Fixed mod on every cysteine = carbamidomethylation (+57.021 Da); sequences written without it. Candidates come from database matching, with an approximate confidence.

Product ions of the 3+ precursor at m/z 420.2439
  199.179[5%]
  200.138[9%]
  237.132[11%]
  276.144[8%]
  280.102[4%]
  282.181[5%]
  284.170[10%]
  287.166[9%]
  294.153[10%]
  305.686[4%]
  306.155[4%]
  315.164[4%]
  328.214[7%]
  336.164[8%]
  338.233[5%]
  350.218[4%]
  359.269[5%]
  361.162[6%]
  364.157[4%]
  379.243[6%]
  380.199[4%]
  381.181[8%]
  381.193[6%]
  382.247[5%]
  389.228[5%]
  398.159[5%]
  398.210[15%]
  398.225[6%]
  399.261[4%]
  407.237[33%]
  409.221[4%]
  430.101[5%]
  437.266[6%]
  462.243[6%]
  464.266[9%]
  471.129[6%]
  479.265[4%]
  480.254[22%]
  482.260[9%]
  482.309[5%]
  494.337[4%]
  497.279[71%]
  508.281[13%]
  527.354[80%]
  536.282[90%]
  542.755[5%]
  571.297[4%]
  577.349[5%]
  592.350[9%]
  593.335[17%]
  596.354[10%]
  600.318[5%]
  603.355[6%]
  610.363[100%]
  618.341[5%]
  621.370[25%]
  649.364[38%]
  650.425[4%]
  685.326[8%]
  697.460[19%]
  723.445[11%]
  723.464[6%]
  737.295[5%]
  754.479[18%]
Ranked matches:
1. HVGLELLVNHK (99%)
Elemental formula: C57H95N17O15
Bond coverage: 8 of 10
Taxon: Homo sapiens
Measured neutral mass: 1257.710 Da
Termini: one end was not made by the enzyme
Explained peaks: 237.13 b2 | 276.14 b3-18 | 284.17 y2 | 294.15 b3 | 305.69 y5^2 | 379.24 a4 | 380.20 y3-18 | 381.18 y3-17 | 389.23 b4-18 | 398.21 y3 | 407.24 b4 | 479.27 y4-18 | 480.25 y4-17 | 497.28 y4 | 508.28 a5 | 536.28 b5 | 593.34 y5-17 | 610.36 y5 | 621.37 a6 | 649.36 b6 | 723.45 y6

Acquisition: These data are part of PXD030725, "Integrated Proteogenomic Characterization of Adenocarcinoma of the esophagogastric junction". Species of origin: Homo sapiens. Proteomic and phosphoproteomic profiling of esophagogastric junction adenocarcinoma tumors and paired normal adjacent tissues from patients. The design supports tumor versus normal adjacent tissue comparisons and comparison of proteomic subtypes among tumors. The sample: material: esophagogastric junction tissue. The sample was digested using trypsin. Acquisition instrument: autoflex.